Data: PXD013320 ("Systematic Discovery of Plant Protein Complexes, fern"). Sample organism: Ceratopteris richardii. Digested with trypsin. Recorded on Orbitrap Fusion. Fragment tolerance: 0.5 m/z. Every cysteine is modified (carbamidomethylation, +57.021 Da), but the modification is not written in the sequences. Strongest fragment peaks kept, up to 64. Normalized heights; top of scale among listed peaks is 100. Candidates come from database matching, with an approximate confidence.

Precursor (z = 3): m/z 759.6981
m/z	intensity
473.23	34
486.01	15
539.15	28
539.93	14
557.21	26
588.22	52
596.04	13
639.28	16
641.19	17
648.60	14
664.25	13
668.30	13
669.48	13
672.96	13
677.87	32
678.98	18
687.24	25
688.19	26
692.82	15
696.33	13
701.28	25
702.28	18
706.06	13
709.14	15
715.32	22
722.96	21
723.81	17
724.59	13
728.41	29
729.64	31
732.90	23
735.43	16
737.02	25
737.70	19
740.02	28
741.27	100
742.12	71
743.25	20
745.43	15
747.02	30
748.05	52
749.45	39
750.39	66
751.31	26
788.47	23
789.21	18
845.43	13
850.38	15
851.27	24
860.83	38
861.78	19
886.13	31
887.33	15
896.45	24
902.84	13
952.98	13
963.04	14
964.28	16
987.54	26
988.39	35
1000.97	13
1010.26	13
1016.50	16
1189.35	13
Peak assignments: 473.23 -> y(5)+; 557.21 -> b(6)+; 588.22 -> y(6)+; 696.33 -> b(14)++; 701.28 -> y(7)+; 715.32 -> b(8)+; 741.27 -> y(8)-NH3+; 845.43 -> b(17)++; 860.83 -> y(17)++; 896.45 -> y(18)++; 902.84 -> b(18)++; 952.98 -> y(19)++; 987.54 -> y(10)+; 988.39 -> b(20)++; 1016.50 -> b(21)++
Peptide: GTVDLAGTDEETTTQGLDGLGAR
Estimated probability: 0.99
Alternatives: none close
Modified residues: none
Chemical formula: C92H153N27O40
Theoretical neutral mass: 2276.0768 Da
Error: -1.9 ppm
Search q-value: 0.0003
Neutral mass: 2276.072 Da